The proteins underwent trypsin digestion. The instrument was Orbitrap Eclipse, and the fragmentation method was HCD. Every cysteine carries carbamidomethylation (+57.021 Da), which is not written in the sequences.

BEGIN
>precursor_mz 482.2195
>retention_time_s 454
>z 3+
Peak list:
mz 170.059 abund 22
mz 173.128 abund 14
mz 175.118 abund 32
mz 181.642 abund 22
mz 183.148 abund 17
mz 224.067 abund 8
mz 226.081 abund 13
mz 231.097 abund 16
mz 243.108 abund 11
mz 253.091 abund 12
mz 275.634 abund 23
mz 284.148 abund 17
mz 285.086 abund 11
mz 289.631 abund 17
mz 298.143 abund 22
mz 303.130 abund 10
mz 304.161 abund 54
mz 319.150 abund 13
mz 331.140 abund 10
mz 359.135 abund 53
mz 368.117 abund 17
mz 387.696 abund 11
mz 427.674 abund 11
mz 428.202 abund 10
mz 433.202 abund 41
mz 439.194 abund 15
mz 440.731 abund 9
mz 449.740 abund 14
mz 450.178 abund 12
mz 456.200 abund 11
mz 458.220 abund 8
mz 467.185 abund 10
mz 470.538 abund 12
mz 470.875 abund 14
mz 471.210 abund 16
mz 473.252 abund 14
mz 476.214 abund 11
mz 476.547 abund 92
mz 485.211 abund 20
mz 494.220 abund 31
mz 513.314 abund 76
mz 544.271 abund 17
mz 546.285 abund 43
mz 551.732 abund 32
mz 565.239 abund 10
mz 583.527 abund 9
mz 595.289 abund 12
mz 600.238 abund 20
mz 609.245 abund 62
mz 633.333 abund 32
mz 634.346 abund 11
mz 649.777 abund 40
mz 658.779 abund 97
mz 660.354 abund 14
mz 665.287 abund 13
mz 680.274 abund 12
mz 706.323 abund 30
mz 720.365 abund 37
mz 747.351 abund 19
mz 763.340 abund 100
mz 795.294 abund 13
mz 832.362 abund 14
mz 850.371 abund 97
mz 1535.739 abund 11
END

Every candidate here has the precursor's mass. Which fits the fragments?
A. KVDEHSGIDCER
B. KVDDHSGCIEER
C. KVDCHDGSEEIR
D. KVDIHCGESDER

Option: B; peptide: KVDDHSGCIEER. The counts of b and y ions that match are 5 for A, 14 for B, 5 for C and 5 for D.

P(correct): 99%
Fragment annotation:
175.12 y(1) +R
304.16 y(2) +E
433.20 y(3) +E
546.29 y(4) +I
706.32 y(5) +C
763.34 y(6) +G
850.37 y(7) +S
494.22 y(8)^2 +H
551.73 y(9)^2 +D
609.25 y(10)^2 +D
658.78 y(11)^2 +V
458.22 b(4)
595.29 b(5) +H
298.14 b(5)^2
832.36 y(7)-H2O
485.21 y(8)-H2O^2
600.24 y(10)-H2O^2
649.78 y(11)-H2O^2
289.63 b(5)-NH3^2
665.29 b(6)-NH3
476.21 prec-H2O^3
476.55 prec-NH3^3
253.09 int(DH)
368.12 int(DDH)
467.19 int(VDDH)